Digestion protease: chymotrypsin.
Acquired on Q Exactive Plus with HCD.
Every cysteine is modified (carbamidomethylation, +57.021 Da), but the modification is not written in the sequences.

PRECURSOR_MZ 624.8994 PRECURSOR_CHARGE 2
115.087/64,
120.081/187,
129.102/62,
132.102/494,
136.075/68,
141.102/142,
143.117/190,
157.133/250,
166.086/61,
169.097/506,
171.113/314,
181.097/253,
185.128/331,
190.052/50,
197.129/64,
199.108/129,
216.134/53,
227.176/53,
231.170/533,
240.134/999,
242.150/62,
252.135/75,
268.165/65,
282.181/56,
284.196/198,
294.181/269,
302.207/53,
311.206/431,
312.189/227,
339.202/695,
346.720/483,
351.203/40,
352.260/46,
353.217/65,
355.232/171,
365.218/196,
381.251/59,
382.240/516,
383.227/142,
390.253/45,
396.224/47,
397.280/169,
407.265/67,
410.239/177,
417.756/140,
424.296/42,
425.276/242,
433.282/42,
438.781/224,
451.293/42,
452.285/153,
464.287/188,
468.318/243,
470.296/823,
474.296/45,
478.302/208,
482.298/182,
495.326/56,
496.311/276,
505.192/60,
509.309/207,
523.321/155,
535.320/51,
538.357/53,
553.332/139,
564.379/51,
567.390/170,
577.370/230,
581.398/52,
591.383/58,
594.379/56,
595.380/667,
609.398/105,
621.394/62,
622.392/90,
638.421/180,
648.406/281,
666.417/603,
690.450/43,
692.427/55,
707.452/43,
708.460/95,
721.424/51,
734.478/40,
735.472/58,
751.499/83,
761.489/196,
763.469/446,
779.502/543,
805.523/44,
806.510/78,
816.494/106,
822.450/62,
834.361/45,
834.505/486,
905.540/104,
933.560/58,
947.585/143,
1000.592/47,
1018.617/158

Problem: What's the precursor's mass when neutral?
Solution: The calculation (m/z − 1.00728) × 2 returns 1247.784 Da.

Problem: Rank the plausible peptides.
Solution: IAPTILGLPAAVL
How sure: very high

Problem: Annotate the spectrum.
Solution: 240.134 (PAA internal) | 470.296 (y_5) | 339.202 (GLPA internal) | 595.380 (PTILGL internal) | 666.417 (b_7) | 779.502 (b_8) | 231.170 (y_2) | 132.102 (y_1) | 185.128 (b_2) | 648.406 (b_7-H2O) | 496.311 (b_5) | 294.181 (PTI-H2O internal) | 157.133 (a_2) | 468.318 (a_5) | 425.276 (PTIL internal) | 312.189 (PTI internal) | 478.302 (b_5-H2O) | 284.196 (y_3-H2O) | 365.218 (b_4-H2O) | 761.489 (b_8-H2O) | 482.298 (PTILG internal) | 638.421 (a_7) | 355.232 (y_4-H2O) | 397.280 (ILGL internal) | 1018.617 (b_11) | 947.585 (b_10) | 383.227 (b_4) | 609.398 (b_6) | 268.165 (GLP internal) | 353.217 (LPAA internal) | 242.150 (AAV internal) | 381.251 (LGLP internal) | 591.383 (b_6-H2O) | 282.181 (b_3) | 302.207 (y_3) | 581.398 (a_6)

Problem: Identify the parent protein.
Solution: ATP synthase F(0) complex subunit a (MT-ATP6, P00846), residues 10 to 22.

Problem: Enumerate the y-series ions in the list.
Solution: y1, y2, y3 and y5.